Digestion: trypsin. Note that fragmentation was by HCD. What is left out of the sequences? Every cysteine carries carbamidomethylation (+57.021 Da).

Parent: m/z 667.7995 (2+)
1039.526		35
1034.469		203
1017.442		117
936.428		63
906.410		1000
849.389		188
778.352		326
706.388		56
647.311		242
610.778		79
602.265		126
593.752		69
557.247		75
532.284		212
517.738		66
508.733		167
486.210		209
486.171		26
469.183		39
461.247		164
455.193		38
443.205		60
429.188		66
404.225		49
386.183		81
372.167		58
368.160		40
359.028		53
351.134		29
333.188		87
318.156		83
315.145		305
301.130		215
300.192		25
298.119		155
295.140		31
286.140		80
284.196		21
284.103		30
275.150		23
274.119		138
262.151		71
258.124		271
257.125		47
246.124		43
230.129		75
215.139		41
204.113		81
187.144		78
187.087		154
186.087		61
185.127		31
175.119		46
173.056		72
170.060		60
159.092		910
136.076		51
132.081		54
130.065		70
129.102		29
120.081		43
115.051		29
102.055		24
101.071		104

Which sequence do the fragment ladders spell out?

Precursor m/z = 667.7995, charge = 2+, neutral mass = 1333.584 Da.

y fragments, read from the C-terminus, starting with one water and one proton (19.018):
y1 175.119: +156.101 = R
y2 262.151: +87.032 = S
y3 333.188: +71.037 = A
y4 404.225: +71.037 = A
y5 461.247: +57.022 = G
y6 532.284: +71.037 = A
y7 647.311: +115.027 = D
y8 778.352: +131.041 = M
y9 849.389: +71.037 = A
y10 906.410: +57.021 = G
y11 1034.469: +128.059 = Q
MH+ - last y ion: 300.12 = a gap consistent with H + Y, or N + W

b ions, from the N-terminus, starting at a proton (1.007):
b 115.051: +114.044 = perhaps N, or G + G
b 301.130: +186.079 = W
b 429.188: +128.058 = Q
b 486.210: +57.022 = G
b 557.247: +71.037 = A

From these steps alone: [114.044 Da]WQGAMDAGAASR.

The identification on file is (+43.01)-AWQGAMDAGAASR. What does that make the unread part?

(+43.01)-A weighs 114.043, for the gap of 114.044.
Calculated mass 1333.583 Da; observed 1333.584 Da.

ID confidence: secure
Fragment assignments: imm(Q) = 101.07, b1 = 115.05, imm(W) = 159.09, y1 = 175.12, int. QG = 186.09, int. QGA = 257.13, y2 = 262.15, b2 = 301.13, int. WQ = 315.15, y3 = 333.19, int. WQG = 372.17, y4 = 404.23, b3 = 429.19, int. WQGA = 443.21, y5 = 461.25, b4-NH3 = 469.18, b4 = 486.21, y11-H2O 2+ = 508.73, y11 2+ = 517.74, y6 = 532.28, b5 = 557.25, y12-NH3 2+ = 602.27, y12 2+ = 610.78, y7 = 647.31, y8 = 778.35, y9 = 849.39, y10 = 906.41, y11-NH3 = 1017.44, y11 = 1034.47